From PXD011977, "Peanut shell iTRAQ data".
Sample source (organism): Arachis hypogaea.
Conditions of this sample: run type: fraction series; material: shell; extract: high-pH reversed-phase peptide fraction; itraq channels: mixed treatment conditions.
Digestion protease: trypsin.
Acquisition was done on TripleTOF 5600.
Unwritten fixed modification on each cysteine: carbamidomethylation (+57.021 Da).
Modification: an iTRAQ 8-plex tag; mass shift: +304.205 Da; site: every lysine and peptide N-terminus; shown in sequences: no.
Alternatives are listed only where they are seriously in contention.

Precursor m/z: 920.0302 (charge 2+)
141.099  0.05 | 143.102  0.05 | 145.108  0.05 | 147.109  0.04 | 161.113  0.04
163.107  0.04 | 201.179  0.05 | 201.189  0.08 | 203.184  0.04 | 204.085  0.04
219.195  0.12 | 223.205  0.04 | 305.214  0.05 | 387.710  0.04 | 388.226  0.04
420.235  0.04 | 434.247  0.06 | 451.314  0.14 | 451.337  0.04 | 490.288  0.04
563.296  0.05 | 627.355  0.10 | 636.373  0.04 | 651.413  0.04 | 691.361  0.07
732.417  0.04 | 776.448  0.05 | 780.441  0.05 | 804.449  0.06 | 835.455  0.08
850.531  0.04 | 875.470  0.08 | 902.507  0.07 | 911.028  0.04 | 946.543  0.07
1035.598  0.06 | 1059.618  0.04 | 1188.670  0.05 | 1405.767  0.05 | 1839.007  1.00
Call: EEQLAALEAEK (confident)
Modified residues: only the fixed ones; Formula: C66[13C]14H135N19[15N]2O27; Monoisotopic mass: 1838.0247 Da; Precursor error: +11.5 ppm; Explained intensity: 27%; Observed mass: 1838.046 Da
What each peak is: {"cleaved tag": 305.214, "b1": 434.247, "y1": 451.314, "b2": 563.296, "b3": 691.361, "a4": 776.448, "y4": 780.441, "b4": 804.449, "b5": 875.470, "precursor-H2O 2+": 911.028, "y6-H2O": 946.543, "y7": 1035.598, "b7": 1059.618, "y10": 1405.767}